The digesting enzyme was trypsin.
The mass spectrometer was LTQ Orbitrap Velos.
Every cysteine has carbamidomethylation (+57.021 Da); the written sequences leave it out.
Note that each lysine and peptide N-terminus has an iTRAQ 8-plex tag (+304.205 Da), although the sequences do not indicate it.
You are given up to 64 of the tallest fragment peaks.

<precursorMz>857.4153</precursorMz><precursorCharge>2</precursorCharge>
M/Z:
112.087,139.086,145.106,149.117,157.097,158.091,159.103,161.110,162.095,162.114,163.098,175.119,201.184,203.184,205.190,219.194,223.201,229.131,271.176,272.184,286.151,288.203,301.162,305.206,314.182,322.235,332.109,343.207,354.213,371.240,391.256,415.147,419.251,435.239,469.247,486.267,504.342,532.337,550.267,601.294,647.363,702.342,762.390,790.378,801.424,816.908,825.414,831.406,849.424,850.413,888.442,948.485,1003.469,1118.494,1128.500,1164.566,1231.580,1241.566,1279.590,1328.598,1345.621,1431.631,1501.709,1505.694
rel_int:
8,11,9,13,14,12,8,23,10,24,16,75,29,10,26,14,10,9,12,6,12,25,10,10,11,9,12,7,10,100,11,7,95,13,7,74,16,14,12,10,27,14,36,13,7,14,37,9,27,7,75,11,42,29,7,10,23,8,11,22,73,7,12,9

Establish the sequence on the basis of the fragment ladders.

The precursor appears at m/z 857.4153 with charge 2+; its neutral mass is 1712.816 Da.

y ladder, starting at 19.018 for water plus a proton, read from the C-terminus:
y1 175.119: +156.101 = R
y2 288.203: +113.084 = L/I
y3 435.239: +147.036 = M(+15.99)
y4 550.267: +115.028 = D
From the final y ion to the whole peptide (MH+): 1163.56 = an unresolved gap

b ladder as read from the N-terminus, with a proton (1.007) as the base:
b1 419.251: +418.244 = N with the terminal +304.21
b2 532.337: +113.086 = L/I
b3 647.363: +115.026 = D
b4 762.390: +115.027 = D
b5 849.424: +87.034 = S
b6 948.485: +99.061 = V
b8 1164.566: +216.081 = possibly D + T, or E + S (order not shown)
b9 1279.590: +115.024 = D
Gap between the last b ion and the whole peptide (MH+, less water): 416.22 = an unresolved gap

Partial sequence: NLDDSV{216.081}DM[Oxidation]LR. Mass does not tell L from I, so L stands for either.

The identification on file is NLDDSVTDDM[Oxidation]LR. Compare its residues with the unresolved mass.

216.081 Da is TD, whose residues add up to 216.075.
Calculated mass 1712.819 Da; observed 1712.816 Da.

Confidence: confident
Ions assigned: 112.087 is imm. R-NH3, 158.091 is y1-NH3, 175.119 is y1, 271.176 is y2-NH3, 288.203 is y2, 332.109 is internal TDD, 371.240 is y3-CH4SO, 391.256 is a1, 419.251 is b1, 435.239 is y3, 486.267 is y4-CH4SO, 504.342 is a2, 532.337 is b2, 550.267 is y4, 601.294 is y5-CH4SO, 647.363 is b3, 702.342 is y6-CH4SO, 762.390 is b4, 825.414 is precursor-CH4SO++, 831.406 is b5-H2O, 849.424 is b5, 888.442 is y8-CH4SO, 948.485 is b6, 1003.469 is y9-CH4SO, 1118.494 is y10-CH4SO, 1164.566 is b8, 1231.580 is y11-CH4SO, 1279.590 is b9